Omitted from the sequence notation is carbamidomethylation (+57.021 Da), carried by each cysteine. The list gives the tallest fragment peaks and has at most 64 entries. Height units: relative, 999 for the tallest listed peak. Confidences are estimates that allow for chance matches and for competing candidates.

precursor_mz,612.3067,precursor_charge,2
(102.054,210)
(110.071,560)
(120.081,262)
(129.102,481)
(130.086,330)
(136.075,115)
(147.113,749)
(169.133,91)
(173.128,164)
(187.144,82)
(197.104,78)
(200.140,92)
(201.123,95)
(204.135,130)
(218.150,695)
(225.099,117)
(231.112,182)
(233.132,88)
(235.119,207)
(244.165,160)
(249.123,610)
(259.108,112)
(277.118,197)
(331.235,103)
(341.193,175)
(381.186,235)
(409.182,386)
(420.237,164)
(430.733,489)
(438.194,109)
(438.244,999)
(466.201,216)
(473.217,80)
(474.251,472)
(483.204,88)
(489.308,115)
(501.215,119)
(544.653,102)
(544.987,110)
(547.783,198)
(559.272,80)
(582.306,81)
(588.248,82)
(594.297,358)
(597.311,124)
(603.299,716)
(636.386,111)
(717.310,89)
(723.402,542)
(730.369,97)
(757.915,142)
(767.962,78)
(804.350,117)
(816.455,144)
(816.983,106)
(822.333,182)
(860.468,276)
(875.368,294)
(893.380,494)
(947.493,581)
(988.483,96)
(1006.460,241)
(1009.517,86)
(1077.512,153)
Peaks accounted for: 147.113 [y1 +K]; 218.150 [y2 +A]; 331.235 [y3 +L]; 489.308 [y5 +SA]; 723.402 [y7 +SF]; 860.468 [y8 +H]; 430.733 [y8 2+]; 947.493 [y9 +S]; 474.251 [y9 2+]; 547.783 [y10 2+ +F]; 277.118 [b2 +[Acetyl]-SF]; 501.215 [b4 +SH]; 588.248 [b5 +S]; 822.333 [b7 +FS]; 893.380 [b8 +A]; 1006.460 [b9 +L]; 1077.512 [b10 +A]; 129.102 [y1-H2O]; 130.086 [y1-NH3]; 200.140 [y2-H2O]; 201.123 [y2-NH3]; 259.108 [b2-H2O]; 483.204 [b4-H2O]; 717.310 [b6-H2O]; 875.368 [b8-H2O]; 438.194 [b8-H2O 2+]; 102.054 [a1]; 249.123 [a2]; 473.217 [a4]; 603.299 [parent-H2O 2+]; 197.104 [int(SH-CO)]; 225.099 [int(SH)]; 110.071 [imm(H)]; 120.081 [imm(F)]
Best candidate: [Acetyl]-SFSHSFSALAK
Estimated confidence: confident, 99%
Alternative assignments: none
Modifications: acetylation on the N-terminus
Chemical formula: C56H82N14O17
Precursor error: +0.5 ppm
Protein: Nuclear cap-binding protein subunit 1 (NCBP1, Q09161)
Precursor neutral mass: 1222.599 Da
Residues whose order the peaks leave open: none

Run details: The biological source of the sample is Homo sapiens. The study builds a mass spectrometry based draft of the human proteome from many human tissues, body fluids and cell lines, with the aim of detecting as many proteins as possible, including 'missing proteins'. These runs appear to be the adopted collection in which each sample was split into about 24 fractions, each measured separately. The sample was digested using trypsin. Fragmentation | HCD.